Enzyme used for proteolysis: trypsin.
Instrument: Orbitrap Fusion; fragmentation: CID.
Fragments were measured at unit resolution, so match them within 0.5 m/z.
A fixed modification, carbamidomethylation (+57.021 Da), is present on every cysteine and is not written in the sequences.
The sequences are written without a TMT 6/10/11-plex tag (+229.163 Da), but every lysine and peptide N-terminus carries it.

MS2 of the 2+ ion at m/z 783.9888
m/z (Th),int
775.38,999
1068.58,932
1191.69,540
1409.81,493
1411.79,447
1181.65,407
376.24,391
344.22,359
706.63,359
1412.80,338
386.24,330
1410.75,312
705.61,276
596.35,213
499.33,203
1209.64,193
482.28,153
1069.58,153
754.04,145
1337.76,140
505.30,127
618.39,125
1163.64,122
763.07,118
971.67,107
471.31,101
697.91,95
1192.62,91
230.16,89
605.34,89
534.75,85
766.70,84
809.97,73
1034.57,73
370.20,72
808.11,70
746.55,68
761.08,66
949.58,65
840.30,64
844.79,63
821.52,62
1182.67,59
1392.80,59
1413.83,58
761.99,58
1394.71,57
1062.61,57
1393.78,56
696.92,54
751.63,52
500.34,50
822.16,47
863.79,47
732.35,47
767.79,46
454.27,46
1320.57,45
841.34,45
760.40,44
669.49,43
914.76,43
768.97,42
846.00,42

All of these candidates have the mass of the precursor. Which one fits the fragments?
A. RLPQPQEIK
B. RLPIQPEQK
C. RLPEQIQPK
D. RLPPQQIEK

Choose D, RLPPQQIEK.

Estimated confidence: 99%
Annotated peaks:
775.38,p-H2O 2+
1068.58,y7
1191.69,b8
1181.65,y8
376.24,y1
386.24,b1
596.35,b3
499.33,b2
482.28,b2-NH3
1069.58,y7 isotope
505.30,y2
618.39,y3
1163.64,y8-H2O or a8
971.67,y6
471.31,a2
1192.62,b8 isotope
534.75,y7 2+
1034.57,a7
746.55,y4
949.58,b6
821.52,b5
1182.67,y8 isotope
1062.61,b7
500.34,b2 isotope